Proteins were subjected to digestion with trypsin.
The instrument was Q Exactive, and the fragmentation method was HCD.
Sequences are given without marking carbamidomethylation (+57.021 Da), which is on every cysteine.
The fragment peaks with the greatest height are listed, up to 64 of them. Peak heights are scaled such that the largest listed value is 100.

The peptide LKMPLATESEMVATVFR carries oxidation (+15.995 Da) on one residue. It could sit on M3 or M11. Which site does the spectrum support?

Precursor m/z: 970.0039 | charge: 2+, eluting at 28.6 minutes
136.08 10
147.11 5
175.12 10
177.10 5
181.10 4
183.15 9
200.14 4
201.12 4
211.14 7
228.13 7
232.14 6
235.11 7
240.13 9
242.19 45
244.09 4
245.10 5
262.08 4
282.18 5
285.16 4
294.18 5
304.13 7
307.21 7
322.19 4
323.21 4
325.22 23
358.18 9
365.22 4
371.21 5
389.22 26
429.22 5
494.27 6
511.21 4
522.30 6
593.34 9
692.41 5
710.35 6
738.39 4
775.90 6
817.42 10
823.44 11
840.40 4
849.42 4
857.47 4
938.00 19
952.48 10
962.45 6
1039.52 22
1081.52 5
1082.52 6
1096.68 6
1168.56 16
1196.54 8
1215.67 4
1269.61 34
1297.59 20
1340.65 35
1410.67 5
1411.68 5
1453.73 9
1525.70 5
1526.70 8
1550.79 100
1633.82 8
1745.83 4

The location is M3: LKM(+15.99)PLATESEMVATVFR. The modification must be on M3, not on M11, to fit y11 at 1269.61, y12 at 1340.65 and y14 at 1550.79.

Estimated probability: 0.99
Explained peaks:
y1	175.12
internal PL-CO	183.15
internal TV	201.12
internal PL	211.14
b2	242.19
internal M(+15.99)P	245.10
internal PLA	282.18
y2	322.19
b3-CH4SO	325.22
internal M(+15.99)PL	358.18
b3-H2O	371.21
b3	389.22
internal M(+15.99)PLA	429.22
y4	522.30
y5	593.34
y6	692.41
y14++	775.90
y15-CH4SO++	817.42
y7	823.44
y15-H2O++	840.40
y15++	849.42
precursor-CH4SO++	938.00
y8	952.48
y9	1039.52
y10	1168.56
y11	1269.61
y12	1340.65
y13	1453.73
y14	1550.79
y15-CH4SO	1633.82